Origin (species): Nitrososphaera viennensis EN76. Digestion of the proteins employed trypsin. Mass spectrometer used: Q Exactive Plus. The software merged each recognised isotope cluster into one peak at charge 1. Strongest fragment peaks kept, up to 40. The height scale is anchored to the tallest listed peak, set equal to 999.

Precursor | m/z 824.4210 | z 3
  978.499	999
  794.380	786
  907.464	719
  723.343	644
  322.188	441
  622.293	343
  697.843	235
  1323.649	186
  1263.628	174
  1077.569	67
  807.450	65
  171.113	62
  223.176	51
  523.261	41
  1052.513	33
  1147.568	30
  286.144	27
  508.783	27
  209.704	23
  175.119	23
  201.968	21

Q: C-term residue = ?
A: The residue is arginine (R).

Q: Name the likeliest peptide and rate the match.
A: AVTHNKGVMNGVDAVALATGQDFR (firm)

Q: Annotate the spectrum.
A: 171.113 = b2, 175.119 = y1, 322.188 = y2, 523.261 = b5, 622.293 = y5, 697.843 = b14++, 723.343 = y6, 794.380 = y7, 807.450 = b8, 907.464 = y8, 978.499 = y9, 1077.569 = y10, 1263.628 = y12, 1323.649 = b13

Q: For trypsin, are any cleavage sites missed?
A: Missed sites: 1, after K6.

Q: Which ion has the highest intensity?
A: The peak at m/z 978.499 is assigned to y9, which represents the last 9 residues (ALATGQDFR), charge 1+.

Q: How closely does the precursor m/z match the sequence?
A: From the calculated m/z, 824.4202, an error of +1.0 ppm follows.